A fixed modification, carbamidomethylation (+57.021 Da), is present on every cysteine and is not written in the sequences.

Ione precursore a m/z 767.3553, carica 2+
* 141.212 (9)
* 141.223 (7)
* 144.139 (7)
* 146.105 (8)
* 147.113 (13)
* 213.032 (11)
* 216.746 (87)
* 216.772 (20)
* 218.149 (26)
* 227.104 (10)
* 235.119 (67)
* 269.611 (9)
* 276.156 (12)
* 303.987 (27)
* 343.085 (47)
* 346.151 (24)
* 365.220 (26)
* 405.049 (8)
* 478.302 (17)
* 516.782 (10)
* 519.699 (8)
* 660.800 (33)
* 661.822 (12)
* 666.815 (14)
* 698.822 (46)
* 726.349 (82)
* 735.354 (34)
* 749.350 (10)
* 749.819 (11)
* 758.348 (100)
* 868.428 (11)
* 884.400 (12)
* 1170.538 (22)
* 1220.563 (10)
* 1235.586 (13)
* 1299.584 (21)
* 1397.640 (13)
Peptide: HPESNTAGM[Oxidation]DIFAK
How sure: very strong
Not ruled out: n/a
Modifications: oxidation on M9; Elemental formula: C65H100N18O23S; Calculated mass: 1532.6929 Da; Precursor mass error: +2.0 ppm; Explained intensity: 49%; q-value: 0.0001; Taxon: Bos taurus; Precursor neutral mass: 1532.696 Da
Peak assignments: 147.113 is y1; 218.149 is y2; 227.104 is int PE; 235.119 is b2; 346.151 is b3-H2O; 365.220 is y3; 478.302 is y4; 519.699 is b10-H2O^2; 698.822 is y13^2; 735.354 is prec-CH4SO^2; 758.348 is prec-H2O^2; 868.428 is y8; 1170.538 is y11; 1235.586 is y12-CH4SO; 1299.584 is y12

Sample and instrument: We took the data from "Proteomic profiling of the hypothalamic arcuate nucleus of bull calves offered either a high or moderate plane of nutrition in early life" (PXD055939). Species sampled: Bos taurus. Conditions of this sample: material: hypothalamic arcuate nucleus. Cleaved with trypsin. Instrument: Q Exactive HF, HCD.